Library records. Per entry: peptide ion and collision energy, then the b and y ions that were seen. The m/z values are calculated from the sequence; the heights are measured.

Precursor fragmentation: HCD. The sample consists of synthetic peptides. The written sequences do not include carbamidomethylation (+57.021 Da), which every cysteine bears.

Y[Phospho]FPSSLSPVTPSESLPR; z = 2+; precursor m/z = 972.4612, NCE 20
[272.172, 11] y2, [385.256, 2] y3
[391.105, 5] b2, [472.288, 2] y4
[575.190, 9] b4, [662.222, 4] b5
[775.306, 25] b6, [777.412, 100] y15 2+
[785.415, 45] y7, [862.338, 37] b7
[886.463, 20] y8, [985.531, 2] y9
[1058.459, 11] b9, [1082.584, 71] y10
[1159.507, 17] b10, [1169.616, 46] y11
[1282.700, 8] y12, [1369.732, 9] y13
[1456.764, 2] y14, [1672.751, 2] b15

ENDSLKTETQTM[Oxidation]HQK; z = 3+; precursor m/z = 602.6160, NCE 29
[147.113, 19] y1, [244.093, 17] b2
[275.171, 26] y2, [280.136, 3] y4 2+
[330.660, 15] y5 2+, [359.120, 6] b3
[394.690, 6] y6 2+, [412.230, 25] y3
[445.213, 39] y7 2+, [446.152, 3] b4
[509.735, 5] y8 2+, [559.266, 27] y4
[560.259, 45] y9 2+, [573.767, 2] b10 2+
[624.306, 60] y10 2+, [660.313, 79] y5
[680.848, 36] y11 2+, [724.364, 68] y12 2+
[766.338, 11] b13 2+, [781.878, 100] y13 2+
[788.378, 27] b7, [830.368, 21] b14 2+
[838.899, 32] y14 2+, [889.420, 31] y7
[917.421, 7] b8, [1018.462, 14] y8
[1119.510, 16] y9, [1146.527, 4] b10
[1247.605, 6] y10

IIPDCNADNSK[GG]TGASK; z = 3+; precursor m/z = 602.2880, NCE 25
[227.175, 10] b2, [362.203, 2] y4
[453.736, 1] y8 2+, [463.251, 3] y5
[683.804, 3] y12 2+, [705.389, 1] y6
[741.318, 2] y13 2+, [789.844, 100] y14 2+
[792.421, 1] y7, [846.386, 1] y15 2+
[906.464, 2] y8, [1021.491, 1] y9

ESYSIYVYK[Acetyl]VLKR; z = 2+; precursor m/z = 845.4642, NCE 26
[175.119, 12] y1, [217.082, 6] b2
[303.214, 10] y2, [380.145, 6] b3
[416.298, 9] y3, [467.177, 11] b4
[515.366, 9] y4, [555.837, 12] y8 2+
[580.261, 5] b5, [612.379, 7] y9 2+
[655.895, 22] y10 2+, [685.472, 13] y5
[737.427, 21] y11 2+, [743.325, 5] b6
[780.943, 10] y12 2+, [842.393, 2] b7
[848.535, 46] y6, [947.604, 40] y7
[1110.667, 100] y8, [1175.562, 2] b9
[1223.751, 18] y9, [1310.783, 21] y10
[1473.846, 1] y11

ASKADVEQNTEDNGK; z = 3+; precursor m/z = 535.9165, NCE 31
[147.113, 9] y1, [159.076, 14] b2
[204.134, 61] y2, [237.121, 3] b5 2+
[286.656, 4] b6 2+, [287.171, 6] b3
[318.177, 7] y3, [351.177, 28] b7 2+
[358.208, 12] b4, [433.204, 8] y4
[472.228, 3] b9 2+, [473.235, 51] b5
[522.751, 7] b10 2+, [562.247, 19] y5
[572.304, 100] b6, [663.294, 16] y6
[701.346, 65] b7, [777.337, 18] y7
[829.405, 26] b8, [905.396, 3] y8
[943.448, 10] b9